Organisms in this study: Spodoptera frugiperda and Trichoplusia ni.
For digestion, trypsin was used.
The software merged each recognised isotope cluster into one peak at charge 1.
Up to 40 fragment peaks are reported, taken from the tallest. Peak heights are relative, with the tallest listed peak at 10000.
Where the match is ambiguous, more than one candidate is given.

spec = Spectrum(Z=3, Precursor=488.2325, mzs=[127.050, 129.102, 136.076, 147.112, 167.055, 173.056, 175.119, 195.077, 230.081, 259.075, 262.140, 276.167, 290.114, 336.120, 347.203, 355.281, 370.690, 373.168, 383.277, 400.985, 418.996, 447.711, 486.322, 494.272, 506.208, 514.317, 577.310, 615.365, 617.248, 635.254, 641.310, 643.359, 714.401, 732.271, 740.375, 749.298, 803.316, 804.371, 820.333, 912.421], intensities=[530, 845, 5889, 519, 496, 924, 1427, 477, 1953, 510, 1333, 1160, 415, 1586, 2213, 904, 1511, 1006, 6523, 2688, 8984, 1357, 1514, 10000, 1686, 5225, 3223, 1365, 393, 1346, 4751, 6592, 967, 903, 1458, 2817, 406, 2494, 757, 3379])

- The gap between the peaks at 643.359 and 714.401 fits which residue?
  That is a gap of 71.042, so it matches alanine (A) (residue mass 71.037).

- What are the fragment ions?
  129.102 y1-H2O
147.112 y1
262.140 y2
355.281 a3
373.168 y3-H2O
383.277 b3
486.322 a4
506.208 y4
514.317 b4
615.365 a5
617.248 y5-H2O
635.254 y5
643.359 b5
714.401 b6
732.271 y6-NH3
749.298 y6
803.316 y7-NH3
820.333 y7

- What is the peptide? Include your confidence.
  - RLLMEANEDEDK | high, 99%

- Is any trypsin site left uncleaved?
  1 (after R1).

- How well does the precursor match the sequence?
  That is an error of -0.9 ppm, since the calculated m/z is 488.2329.

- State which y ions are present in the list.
  y1, y2, y4, y5, y6 and y7.